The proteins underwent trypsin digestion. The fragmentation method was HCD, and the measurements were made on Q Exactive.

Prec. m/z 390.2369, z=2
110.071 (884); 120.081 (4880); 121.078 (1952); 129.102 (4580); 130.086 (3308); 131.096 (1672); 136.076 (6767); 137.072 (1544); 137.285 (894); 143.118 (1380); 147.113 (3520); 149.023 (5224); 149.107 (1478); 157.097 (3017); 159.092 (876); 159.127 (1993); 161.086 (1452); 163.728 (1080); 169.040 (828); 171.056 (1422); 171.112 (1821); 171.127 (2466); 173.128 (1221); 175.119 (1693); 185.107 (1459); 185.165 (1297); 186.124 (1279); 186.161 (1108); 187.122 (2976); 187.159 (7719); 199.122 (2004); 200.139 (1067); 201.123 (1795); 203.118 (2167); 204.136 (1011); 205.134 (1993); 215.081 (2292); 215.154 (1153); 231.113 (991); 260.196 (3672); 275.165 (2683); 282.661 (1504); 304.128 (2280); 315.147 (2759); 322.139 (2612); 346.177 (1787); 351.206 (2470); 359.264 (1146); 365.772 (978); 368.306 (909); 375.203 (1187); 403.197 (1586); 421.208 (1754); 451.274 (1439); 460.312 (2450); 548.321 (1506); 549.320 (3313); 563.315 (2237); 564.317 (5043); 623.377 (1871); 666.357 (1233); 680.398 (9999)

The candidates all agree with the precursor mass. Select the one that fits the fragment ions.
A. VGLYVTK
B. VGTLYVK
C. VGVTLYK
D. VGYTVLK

Result: D, VGYTVLK. How many b and y ions does each candidate match? 4 for A, 4 for B, 4 for C and 8 for D.

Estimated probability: 0.99
Peak identities: y1+ 147.113 | y2+ 260.196 | y3+ 359.264 | y4+ 460.312 | y5+ 623.377 | y6+ 680.398 | b2+ 157.097 | b4+ 421.208 | y1-NH3+ 130.086 | b4-H2O+ 403.197 | a2+ 129.102 | internal GYT-H2O 304.128 | internal GYT 322.139 | imm Y 136.076